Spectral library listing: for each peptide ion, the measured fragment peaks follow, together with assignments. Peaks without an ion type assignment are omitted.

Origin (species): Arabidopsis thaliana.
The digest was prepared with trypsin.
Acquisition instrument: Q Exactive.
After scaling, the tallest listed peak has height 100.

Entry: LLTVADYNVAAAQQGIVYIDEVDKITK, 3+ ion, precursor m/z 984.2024
1492.83	100 = y(13)
1322.72	88 = y(11)
1962.07	79 = y(18)
1223.65	71 = y(10)
1262.65	67 = y(23)^2+
1819.98	61 = y(16)
1620.90	51 = y(14)
981.53	48 = y(18)^2+
1748.93	35 = y(15)
1603.86	35 = y(14)-17
1169.62	34 = y(21)^2+
1362.71	32 = y(25)^2+
947.50	31 = y(8)
1227.13	29 = y(22)^2+
1088.09	26 = y(20)^2+
946.02	25 = y(17)^2+
1312.70	23 = b(13)-18
1731.92	21 = y(15)-17
832.48	14 = y(7)
409.28	9 = b(4)-18
1435.80	8 = y(12)
910.49	8 = y(16)^2+
Estimated confidence: almost certain

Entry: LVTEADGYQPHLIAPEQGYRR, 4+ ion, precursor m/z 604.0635
718.89	100 = y(12)^2+
986.00	58 = y(17)^2+
892.97	37 = y(15)^2+
950.48	31 = y(16)^2+
657.66	14 = y(17)^3+
774.41	13 = y(13)-17^2+
782.92	13 = y(13)^2+
864.45	11 = y(14)^2+
595.64	11 = y(15)^3+
601.84	11 = y(10)^2+
479.60	9 = y(12)^3+
545.30	8 = y(9)^2+
670.37	8 = y(11)^2+
633.99	6 = y(16)^3+
447.25	5 = y(11)^3+
1042.01	4 = b(19)^2+
888.43	4 = y(7)-17
488.75	4 = y(8)^2+
662.33	3 = y(5)-17
Estimated confidence: almost certain